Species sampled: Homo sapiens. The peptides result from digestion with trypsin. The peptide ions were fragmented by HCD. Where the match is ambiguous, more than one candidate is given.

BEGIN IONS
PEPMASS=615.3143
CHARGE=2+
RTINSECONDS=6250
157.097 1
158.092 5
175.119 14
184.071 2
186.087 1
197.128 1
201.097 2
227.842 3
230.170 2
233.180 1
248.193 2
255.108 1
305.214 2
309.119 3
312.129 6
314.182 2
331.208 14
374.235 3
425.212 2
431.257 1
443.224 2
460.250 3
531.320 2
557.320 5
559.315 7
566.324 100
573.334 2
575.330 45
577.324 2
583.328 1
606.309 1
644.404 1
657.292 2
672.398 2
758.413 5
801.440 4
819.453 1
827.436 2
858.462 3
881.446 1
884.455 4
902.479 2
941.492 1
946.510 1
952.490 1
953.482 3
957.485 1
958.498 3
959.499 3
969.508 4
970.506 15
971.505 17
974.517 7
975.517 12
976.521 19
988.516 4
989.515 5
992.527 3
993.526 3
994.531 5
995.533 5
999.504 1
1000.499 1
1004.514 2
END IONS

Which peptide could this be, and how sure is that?
[TMTpro]-S[Phospho]GQIEGVR
Assignment confidence: confident

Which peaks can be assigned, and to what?
y1+ = 175.119; y3+ = 331.208; y4+ = 460.250; y5+ = 573.334; y7+ = 758.413; b3+ = 657.292; y1-NH3+ = 158.092; y3-NH3+ = 314.182; y4-NH3+ = 443.224; b2-H3PO4+ = 431.257; b3-H3PO4+ = 559.315; b4-H3PO4+ = 672.398; b5-H3PO4+ = 801.440; b6-H3PO4+ = 858.462; precursor-H3PO4++ = 566.324; precursor-H2O++ = 606.309; internal GV = 157.097; internal GQ = 186.087; tag ion = 305.214